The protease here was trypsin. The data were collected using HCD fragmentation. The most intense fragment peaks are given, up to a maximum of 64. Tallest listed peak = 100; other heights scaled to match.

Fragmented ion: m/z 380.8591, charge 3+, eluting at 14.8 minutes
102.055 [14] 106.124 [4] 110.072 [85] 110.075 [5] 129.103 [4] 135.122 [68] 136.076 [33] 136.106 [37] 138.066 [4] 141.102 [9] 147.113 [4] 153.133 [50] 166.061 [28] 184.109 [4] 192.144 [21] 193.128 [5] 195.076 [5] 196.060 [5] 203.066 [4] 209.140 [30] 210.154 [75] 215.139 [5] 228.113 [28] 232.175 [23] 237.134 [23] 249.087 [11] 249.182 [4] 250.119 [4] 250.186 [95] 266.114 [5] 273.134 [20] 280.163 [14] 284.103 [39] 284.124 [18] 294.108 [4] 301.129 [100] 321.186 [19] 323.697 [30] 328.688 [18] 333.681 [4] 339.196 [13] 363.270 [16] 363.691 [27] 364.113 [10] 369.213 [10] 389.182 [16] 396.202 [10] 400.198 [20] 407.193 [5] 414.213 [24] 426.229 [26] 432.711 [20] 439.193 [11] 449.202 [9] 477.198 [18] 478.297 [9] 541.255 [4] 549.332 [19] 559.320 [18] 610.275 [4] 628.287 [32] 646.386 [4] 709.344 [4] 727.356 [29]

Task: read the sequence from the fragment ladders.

Given a precursor m/z of 380.8591 and a charge of 3+, the neutral mass equals 1139.555 Da.

With water plus a proton (19.018) as the starting point, the y ladder from the C-terminus reads:
y1 153.133: +134.115 = K(+6.02)
y2 210.154: +57.021 = G
y3 339.196: +129.042 = E
y4 426.229: +87.033 = S
y5 541.255: +115.026 = D
y6 628.287: +87.032 = S
y7 727.356: +99.069 = V
What remains between the final y ion and the whole peptide (MH+)? 413.21 = a gap, left open

Together the steps give <413.21>VSDSEGK[Label:13C(6)], with each open stretch written as its mass.

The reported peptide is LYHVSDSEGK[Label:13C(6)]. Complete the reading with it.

413.21: LYH, 413.206 by calculation
Calculated mass 1139.555 Da; observed 1139.555 Da.

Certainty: firm, 99%
Ion assignments: 102.055 is Imm-E | 110.072 is Imm-H | 135.122 is y1-H2O | 136.076 is Imm-Y | 136.106 is y1-NH3 | 153.133 is y1 | 192.144 is y2-H2O | 193.128 is y2-NH3 | 210.154 is y2 | 321.186 is y3-H2O | 339.196 is y3 | 396.202 is b3-H2O | 400.198 is internal YHV | 414.213 is b3 | 426.229 is y4 | 432.711 is y8^2 | 439.193 is internal HVSD | 541.255 is y5 | 610.275 is y6-H2O | 628.287 is y6 | 709.344 is y7-H2O | 727.356 is y7